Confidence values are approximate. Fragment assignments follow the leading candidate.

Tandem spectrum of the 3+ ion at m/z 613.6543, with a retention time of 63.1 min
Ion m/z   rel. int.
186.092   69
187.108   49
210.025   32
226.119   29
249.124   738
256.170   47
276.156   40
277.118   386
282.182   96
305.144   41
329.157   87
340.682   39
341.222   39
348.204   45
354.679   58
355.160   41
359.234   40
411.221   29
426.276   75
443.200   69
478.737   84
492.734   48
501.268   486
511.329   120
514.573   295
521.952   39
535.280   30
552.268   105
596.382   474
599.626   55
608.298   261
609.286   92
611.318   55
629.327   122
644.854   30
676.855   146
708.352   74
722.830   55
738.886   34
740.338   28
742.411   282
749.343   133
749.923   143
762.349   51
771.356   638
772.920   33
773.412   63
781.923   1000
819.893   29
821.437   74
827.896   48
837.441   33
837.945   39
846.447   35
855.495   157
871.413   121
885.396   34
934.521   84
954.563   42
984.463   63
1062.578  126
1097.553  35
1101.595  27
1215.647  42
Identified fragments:
- 276.156: y2+ +EK
- 501.268: y4+ +PQ
- 629.327: y5+ +Q
- 742.411: y6+ +I
- 855.495: y7+ +L
- 954.563: y8+ +V
- 1101.595: y9+ +M[+15.9949]
- 1215.647: y10+ +N
- 676.855: y11++ +H
- 781.923: y13++ +PL
- 846.447: y14++ +E
- 277.118: b2+ +FE
- 885.396: b7+
- 443.200: b7++
- 984.463: b8+ +V
- 492.734: b8++
- 1097.553: b9+ +L
- 611.318: y5-H2O+
- 644.854: y11-CH4SO++
- 749.923: y13-CH4SO++
- 772.920: y13-H2O++
- 837.441: y14-H2O++
- 249.124: a2+
- 226.119: int QP
- 348.204: int PLH
- 355.160: int PQE
- 609.286: int PLHNM[+15.9949]
- 708.352: int PLHNM[+15.9949]V
- 837.945: y14-H2O++ iso1
Sequences that fit: {"FEPLHNM[+15.9949]VLIQPQEK": "high"}
PTMs: oxidation on M7
Chemical formula: C83H131N21O24S
Precursor mass error: +0.8 ppm
Share of listed intensity explained: 54%
Bond coverage: 11 of 14
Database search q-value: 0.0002
Protein match: Co-chaperonin GroES (groES, A0A916KN43)
Position in protein: 5-19
Organism: Dehalococcoides mccartyi

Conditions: The sample is from Dehalococcoides mccartyi CBDB1. The study examines how the proteome and the lysine acetylome of the organohalide-respiring bacterium Dehalococcoides mccartyi strain CBDB1 change across growth phases when it grows on 1,2,3-trichlorobenzene. Triplicate cultures were harvested in exponential and stationary phase. A second experiment also covered the inoculum and a control culture without electron acceptor, alongside transcript quantification of reductive dehalogenase genes. Experimental condition: strain: CBDB1; material: cells; medium: carbonate-buffered synthetic medium with acetate, hydrogen and 1,2,3-trichlorobenzene. Proteolysis was carried out with trypsin.